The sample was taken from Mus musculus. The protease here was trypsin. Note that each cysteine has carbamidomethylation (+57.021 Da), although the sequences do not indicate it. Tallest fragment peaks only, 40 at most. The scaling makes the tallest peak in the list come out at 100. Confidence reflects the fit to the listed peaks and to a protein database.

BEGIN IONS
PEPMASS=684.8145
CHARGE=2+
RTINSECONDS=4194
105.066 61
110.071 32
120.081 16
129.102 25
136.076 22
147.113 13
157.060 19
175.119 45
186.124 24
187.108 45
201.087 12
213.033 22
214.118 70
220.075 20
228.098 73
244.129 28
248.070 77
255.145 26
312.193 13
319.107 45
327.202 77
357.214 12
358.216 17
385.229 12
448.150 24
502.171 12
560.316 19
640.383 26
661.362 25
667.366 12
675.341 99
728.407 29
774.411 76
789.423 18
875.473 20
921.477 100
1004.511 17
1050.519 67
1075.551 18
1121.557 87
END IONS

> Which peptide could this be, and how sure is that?
SCAEFVS[Formyl]GSQLR (fairly high)

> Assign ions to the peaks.
y1	175.12
y5	560.32
y6	675.34
y7	774.41
y8	921.48
y9	1050.52
y10	1121.56
b2	248.07
b3	319.11
b4	448.15
a2	220.08
int(AE)	201.09
imm. F	120.08

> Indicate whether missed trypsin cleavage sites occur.
Count: 0.